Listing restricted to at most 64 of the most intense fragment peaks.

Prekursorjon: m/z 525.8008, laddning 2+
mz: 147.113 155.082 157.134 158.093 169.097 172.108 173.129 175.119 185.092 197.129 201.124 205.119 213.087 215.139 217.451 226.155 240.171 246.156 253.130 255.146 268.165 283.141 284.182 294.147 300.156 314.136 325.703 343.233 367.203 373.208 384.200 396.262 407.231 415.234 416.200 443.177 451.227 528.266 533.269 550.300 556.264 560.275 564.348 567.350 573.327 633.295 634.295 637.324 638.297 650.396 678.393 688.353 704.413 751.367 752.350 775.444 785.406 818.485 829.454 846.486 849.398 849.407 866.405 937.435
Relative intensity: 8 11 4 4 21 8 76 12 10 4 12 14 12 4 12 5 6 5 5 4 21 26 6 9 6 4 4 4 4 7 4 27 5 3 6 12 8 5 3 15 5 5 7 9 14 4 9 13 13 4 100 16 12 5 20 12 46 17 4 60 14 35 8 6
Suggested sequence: KPGLPGQPAVS
Confidence: very strong
Other possibilities: none
Mods: none
Calculated monoisotopic mass: 1049.5869 Da
Error: +0.1 ppm
From protein: Serine--tRNA ligase, mitochondrial (SARS2, Q9NP81)
Position in protein: 508-518
Organism: Homo sapiens
Observed mass: 1049.587 Da
Ions assigned: y2 at 205.119, y4 at 373.208, b2 at 226.155, b4 at 396.262, b7 at 678.393, b8 at 775.444, b9 at 846.486, y7-H2O at 637.324, b9-NH3 at 829.454, b9-NH3^2+ at 415.234, a7 at 650.396, a9 at 818.485, internal PGL at 268.165, internal PGQ at 283.141, internal PGQPA at 451.227, internal PGLPGQ at 550.300

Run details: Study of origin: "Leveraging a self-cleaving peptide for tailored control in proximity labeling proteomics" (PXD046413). Source organism: Homo sapiens. Experimental condition: material: cells; extract: streptavidin pull-down of biotinylated proteins. Proteins were proteolysed with trypsin. The mass spectrometer used for acquisition was Q Exactive HF. The peak lists were processed by MaxQuant, which moves fragments of known charge to their 1+ m/z.